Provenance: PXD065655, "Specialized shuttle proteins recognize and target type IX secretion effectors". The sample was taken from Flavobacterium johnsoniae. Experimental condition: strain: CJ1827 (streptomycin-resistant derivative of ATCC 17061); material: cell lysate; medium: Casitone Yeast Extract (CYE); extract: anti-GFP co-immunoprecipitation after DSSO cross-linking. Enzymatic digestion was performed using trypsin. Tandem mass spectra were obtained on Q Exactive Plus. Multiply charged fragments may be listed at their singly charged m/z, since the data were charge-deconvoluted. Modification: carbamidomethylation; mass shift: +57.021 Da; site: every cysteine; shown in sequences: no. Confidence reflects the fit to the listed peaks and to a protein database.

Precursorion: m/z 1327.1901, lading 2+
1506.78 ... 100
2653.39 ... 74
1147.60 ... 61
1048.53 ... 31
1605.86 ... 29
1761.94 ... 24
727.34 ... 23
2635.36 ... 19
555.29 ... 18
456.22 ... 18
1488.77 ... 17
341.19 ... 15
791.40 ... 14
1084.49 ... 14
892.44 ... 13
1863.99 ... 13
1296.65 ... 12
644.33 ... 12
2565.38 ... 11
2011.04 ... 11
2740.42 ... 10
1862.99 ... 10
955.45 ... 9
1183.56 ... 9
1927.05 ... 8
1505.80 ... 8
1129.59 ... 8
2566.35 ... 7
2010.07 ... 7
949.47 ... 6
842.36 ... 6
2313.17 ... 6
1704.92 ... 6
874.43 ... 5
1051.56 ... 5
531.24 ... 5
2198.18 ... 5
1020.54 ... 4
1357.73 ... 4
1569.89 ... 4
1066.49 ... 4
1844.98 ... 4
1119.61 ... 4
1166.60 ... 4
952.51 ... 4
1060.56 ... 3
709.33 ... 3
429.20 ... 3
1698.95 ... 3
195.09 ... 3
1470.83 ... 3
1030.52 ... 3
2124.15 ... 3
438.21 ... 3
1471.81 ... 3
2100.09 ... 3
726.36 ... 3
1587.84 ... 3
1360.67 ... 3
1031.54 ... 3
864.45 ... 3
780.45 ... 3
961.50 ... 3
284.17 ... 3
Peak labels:
ion	m/z
y2 +HK	284.17
y3 +G	341.19
y4 +N[Deamidated]	456.22
y5 +V	555.29
y7 +GD	727.34
y8 +D	842.36
y9 +L	955.45
y10 +E	1084.49
y11 +V	1183.56
y12 +L	1296.65
y14 +PI	1506.78
y15 +V	1605.86
y16 +V	1704.92
y17 +G	1761.94
y18 +T	1862.99
y19 +F	2010.07
y24	2566.35
b5	531.24
b6 +L	644.33
b7 +F	791.40
b8 +T	892.44
b9 +G	949.47
b10 +V	1048.53
b11 +V	1147.60
b13 +PI	1357.73
b14 +L	1470.83
b15 +V	1569.89
b18 +ELD	1927.05
b21 +GDV	2198.18
b22 +N[Deamidated]	2313.17
y4-H2O	438.21
y7-H2O	709.33
y10-H2O	1066.49
y14-H2O	1488.77
y15-H2O	1587.84
y18-H2O	1844.98
b8-H2O	874.43
b10-H2O	1030.52
b11-H2O	1129.59
a8	864.45
a10	1020.54
a11	1119.61
prec	2653.39
internal GH	195.09
internal GEEL	429.20
y18 isotope	1863.99
Best match: SKGEELFTGVVPILVELDGDVN[Deamidated]GHK 0.99
Modified residues: deamidation on N22 | Elemental formula: C118H189N29O40 | Monoisotopic mass: 2652.3647 Da | Explained intensity: 86% | Cleavages seen: 18 of 24 | Source protein: Green fluorescent protein (GFP, P42212) | Species: Aequorea victoria | Order not shown by the fragments: K2-E5, P12-I13, G19-D20, H24-K25